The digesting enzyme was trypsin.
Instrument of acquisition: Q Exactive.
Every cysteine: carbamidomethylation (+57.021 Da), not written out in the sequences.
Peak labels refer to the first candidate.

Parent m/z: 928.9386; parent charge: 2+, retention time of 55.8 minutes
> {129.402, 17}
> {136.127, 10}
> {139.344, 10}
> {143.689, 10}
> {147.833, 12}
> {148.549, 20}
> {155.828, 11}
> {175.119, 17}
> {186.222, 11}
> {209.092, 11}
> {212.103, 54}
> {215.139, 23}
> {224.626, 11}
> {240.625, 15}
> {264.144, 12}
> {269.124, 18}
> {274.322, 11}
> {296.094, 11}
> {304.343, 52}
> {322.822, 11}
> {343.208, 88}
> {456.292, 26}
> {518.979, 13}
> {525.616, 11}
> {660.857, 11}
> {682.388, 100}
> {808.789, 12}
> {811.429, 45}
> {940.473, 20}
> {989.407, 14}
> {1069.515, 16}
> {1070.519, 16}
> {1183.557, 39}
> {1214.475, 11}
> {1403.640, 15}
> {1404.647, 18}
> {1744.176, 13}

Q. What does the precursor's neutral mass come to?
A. First m/z − 1.00728, then × 2: 1855.863 Da.

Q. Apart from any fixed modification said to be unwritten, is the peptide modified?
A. No modifications to list.

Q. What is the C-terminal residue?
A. That is arginine (R).

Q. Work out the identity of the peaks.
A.
175.119,y1 +R
343.208,y3 +PA
456.292,y4 +I
682.388,y6 +PE
811.429,y7 +E
940.473,y8 +E
1069.515,y9 +E
1183.557,y10 +N
1403.640,y12 +GY
215.139,a2
212.103,PN internal
269.124,PNG internal
1070.519,y9 M+1
1404.647,y12 M+1

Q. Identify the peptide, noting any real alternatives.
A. EIPNGYNEEEPEIPAR [0.99]

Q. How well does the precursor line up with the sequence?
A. The expected m/z is 928.9367, making the error +2.1 ppm.

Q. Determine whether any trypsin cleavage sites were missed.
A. Missed cleavages: none.